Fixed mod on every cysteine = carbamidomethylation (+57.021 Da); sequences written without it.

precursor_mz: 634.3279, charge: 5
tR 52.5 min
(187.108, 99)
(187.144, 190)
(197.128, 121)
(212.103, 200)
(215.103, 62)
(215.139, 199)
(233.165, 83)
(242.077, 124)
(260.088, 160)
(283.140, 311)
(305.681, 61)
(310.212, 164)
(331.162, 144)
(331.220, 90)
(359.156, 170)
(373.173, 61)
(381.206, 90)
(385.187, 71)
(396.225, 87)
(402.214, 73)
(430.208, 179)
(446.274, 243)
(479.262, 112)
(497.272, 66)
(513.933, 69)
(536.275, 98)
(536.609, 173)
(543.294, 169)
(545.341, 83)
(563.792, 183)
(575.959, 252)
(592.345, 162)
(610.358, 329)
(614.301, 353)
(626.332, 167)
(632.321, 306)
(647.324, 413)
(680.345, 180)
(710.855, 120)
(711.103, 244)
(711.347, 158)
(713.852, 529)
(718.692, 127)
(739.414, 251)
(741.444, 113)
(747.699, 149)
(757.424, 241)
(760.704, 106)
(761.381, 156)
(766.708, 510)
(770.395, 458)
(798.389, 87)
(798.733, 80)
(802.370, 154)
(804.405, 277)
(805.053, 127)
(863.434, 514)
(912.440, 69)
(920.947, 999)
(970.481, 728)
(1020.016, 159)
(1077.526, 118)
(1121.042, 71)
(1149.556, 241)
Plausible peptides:
  ITIPNAFLGSDVVDWLYHHVEGFPERR: 99%
Modified residues: none
Monoisotopic mass: 3166.5989 Da
Error: +1.3 ppm
Matched intensity: 79%
Protein match: Segment polarity protein dishevelled homolog DVL-2 (DVL2, O14641)
Neutral mass: 3166.603 Da
Fragment assignments:
y2 331.220
y6^2 381.206
y9^2 563.792
y10^2 632.321
y11^2 713.852
y12^2 770.395
y12^3 513.933
y13^2 863.434
y13^3 575.959
y14^2 920.947
y14^3 614.301
y15^2 970.481
y15^3 647.324
y16^2 1020.016
y16^3 680.345
y17^2 1077.526
y17^3 718.692
y18^2 1121.042
y18^3 747.699
y19^2 1149.556
y19^3 766.708
y20^3 804.405
b2 215.139
b6 610.358
b7 757.424
y14-17^2 912.440
b2-18 197.128
b3-18 310.212
b6-18 592.345
b7-18 739.414
a2 187.144
int(DV-28) 187.108
int(PN) 212.103
int(DV) 215.103
int(GSD-18) 242.077
int(GSD) 260.088
int(PNA) 283.140
int(GSDV) 359.156
int(LGSD) 373.173
int(IPNA) 396.225
int(PNAF) 430.208
int(PNAFL) 543.294

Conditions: The sample analysed here came from Homo sapiens. Sample details: run type: fraction series; material: cell lysate tryptic digest; method: 2D SCX-RP UHPLC-MS/MS, short gradients; fraction: SCX 500 mM salt step. The digesting enzyme was trypsin. The peptide ions were fragmented by HCD.